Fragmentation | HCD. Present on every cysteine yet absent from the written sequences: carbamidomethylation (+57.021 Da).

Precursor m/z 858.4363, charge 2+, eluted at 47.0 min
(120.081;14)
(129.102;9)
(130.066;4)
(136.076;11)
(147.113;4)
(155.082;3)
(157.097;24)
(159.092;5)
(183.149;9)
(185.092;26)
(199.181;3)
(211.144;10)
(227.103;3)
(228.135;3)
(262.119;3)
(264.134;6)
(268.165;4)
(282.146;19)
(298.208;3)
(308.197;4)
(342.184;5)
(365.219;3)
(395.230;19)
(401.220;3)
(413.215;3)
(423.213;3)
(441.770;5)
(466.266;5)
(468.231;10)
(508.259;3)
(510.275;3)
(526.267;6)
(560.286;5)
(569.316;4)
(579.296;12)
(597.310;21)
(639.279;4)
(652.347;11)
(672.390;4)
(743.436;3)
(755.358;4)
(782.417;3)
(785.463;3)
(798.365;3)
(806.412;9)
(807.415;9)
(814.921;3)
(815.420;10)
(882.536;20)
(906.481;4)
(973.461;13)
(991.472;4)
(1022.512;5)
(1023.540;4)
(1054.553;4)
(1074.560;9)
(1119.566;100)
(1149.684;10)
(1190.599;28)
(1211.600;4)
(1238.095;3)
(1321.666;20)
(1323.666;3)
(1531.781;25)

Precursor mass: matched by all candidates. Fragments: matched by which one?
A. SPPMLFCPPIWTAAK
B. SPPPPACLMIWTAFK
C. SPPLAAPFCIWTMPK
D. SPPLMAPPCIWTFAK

Select D (SPPLMAPPCIWTFAK). Matches among the b and y ions: 8 for A, 8 for B, 10 for C and 15 for D.

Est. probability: 0.99
Peaks accounted for:
1119.566  y9+
1190.599  y10+
185.092  b2+
1531.781  y13+
157.097  a2+
597.310  b6+
395.230  b4+
282.146  b3+
120.081  immonium F
579.296  b6-H2O+
652.347  y5+
211.144  int(PL)
468.231  int(PPCI)
129.102  y1-H2O+
183.149  int(PL-CO)
806.412  y14-NH3++
264.134  b3-H2O+
526.267  b5+
342.184  int(PLM)
560.286  y9++
466.266  y4+
1022.512  y8+
159.092  immonium W
308.197  int(PPL)
147.113  y1+
569.316  a6+
755.358  int(PPCIWT)
814.921  y14++
401.220  int(IWT)
510.275  int(PPLMA)
508.259  b5-H2O+
365.219  y3+